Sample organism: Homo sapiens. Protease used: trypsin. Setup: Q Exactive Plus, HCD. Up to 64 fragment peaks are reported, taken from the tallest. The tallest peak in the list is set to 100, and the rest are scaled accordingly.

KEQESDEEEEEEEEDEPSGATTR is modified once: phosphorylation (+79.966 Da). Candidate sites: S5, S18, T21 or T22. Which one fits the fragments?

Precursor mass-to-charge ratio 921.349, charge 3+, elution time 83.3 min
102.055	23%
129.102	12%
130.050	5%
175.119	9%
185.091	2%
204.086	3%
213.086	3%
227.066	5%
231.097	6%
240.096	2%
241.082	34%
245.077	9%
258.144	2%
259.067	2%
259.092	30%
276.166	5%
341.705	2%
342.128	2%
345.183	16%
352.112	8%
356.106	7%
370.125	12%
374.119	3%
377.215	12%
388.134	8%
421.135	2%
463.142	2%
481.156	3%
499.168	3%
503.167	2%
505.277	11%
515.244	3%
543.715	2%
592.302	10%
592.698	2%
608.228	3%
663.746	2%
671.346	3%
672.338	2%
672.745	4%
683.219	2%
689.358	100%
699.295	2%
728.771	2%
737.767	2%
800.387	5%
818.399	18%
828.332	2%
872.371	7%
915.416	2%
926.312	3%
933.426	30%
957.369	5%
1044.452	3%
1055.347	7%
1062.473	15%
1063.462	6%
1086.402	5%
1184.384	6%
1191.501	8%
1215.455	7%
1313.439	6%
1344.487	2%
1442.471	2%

The ion evidence from y7 at 689.358, y8 at 818.399 and y9 at 933.426 matches a modified S5 and not a modification on S18. Agreement with y7 at 689.358, y8 at 818.399 and y9 at 933.426 is found for S5 but not for T21. The ions y7 at 689.358, y8 at 818.399 and y9 at 933.426 fit S5 and not T22. The modification is assigned to S5: KEQES[Phospho]DEEEEEEEEDEPSGATTR.

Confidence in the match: firm, 99%
Fragment matches:
* 102.055 = immonium E
* 175.119 = y1
* 185.091 = b3-NH3++
* 227.066 = internal DE-H2O
* 231.097 = internal EE-CO
* 241.082 = internal EE-H2O
* 245.077 = internal DE
* 258.144 = b2
* 259.092 = internal EE
* 276.166 = y2
* 342.128 = internal DEP
* 345.183 = y7++
* 356.106 = internal DEE-H2O
* 370.125 = internal EEE-H2O
* 374.119 = internal DEE
* 377.215 = y3
* 388.134 = internal EEE
* 505.277 = y5
* 515.244 = b4
* 543.715 = b9-H3PO4++
* 592.302 = y6
* 592.698 = b9++
* 608.228 = b10-H3PO4++
* 671.346 = y7-H2O
* 672.338 = y7-NH3
* 672.745 = b11-H3PO4++
* 689.358 = y7
* 699.295 = b6-H3PO4
* 800.387 = y8-H2O
* 818.399 = y8
* 828.332 = b7-H3PO4
* 915.416 = y9-H2O
* 926.312 = b7
* 933.426 = y9
* 957.369 = b8-H3PO4
* 1044.452 = y10-H2O
* 1055.347 = b8
* 1062.473 = y10
* 1184.384 = b9
* 1191.501 = y11
* 1215.455 = b10-H3PO4
* 1313.439 = b10
* 1344.487 = b11-H3PO4
* 1442.471 = b11